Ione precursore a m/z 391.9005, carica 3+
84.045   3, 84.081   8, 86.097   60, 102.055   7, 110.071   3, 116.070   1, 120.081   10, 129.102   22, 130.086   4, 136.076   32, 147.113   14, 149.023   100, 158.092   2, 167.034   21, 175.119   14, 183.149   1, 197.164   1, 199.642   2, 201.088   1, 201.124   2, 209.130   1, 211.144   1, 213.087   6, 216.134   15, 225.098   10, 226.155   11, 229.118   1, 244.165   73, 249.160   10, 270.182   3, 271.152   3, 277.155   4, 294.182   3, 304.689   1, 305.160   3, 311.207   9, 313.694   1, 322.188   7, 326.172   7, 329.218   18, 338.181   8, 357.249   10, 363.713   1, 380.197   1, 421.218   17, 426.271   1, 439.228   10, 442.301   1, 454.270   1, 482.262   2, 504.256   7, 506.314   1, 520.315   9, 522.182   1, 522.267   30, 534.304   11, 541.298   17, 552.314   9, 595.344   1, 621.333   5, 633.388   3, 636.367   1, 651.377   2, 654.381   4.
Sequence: SKLPDIYIPK (99%)
Elemental formula: C56H92N12O15
Cleavages seen: 8 of 9
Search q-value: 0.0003
Observed mass: 1172.680 Da
Residues whose order the peaks leave open: S1-K2
Fragment assignments: 84.081 [imm K-NH3] | 86.097 [imm L/I] | 129.102 [y1-H2O] | 130.086 [y1-NH3] | 136.076 [imm Y] | 147.113 [y1] | 183.149 [int. LP-CO] | 201.124 [int. DI-CO] | 211.144 [int. LP] | 213.087 [int. PD] | 216.134 [b2] | 226.155 [y2-H2O] | 229.118 [int. DI] | 244.165 [y2] | 249.160 [int. IY-CO] | 271.152 [b5²⁺] | 277.155 [int. IY] | 311.207 [b3-H2O] | 326.172 [int. LPD] | 329.218 [b3] | 357.249 [y3] | 426.271 [b4] | 520.315 [y4] | 541.298 [b5] | 636.367 [b6-H2O] | 654.381 [b6]

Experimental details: The sample was digested using trypsin. The instrument in this experiment was Q Exactive HF.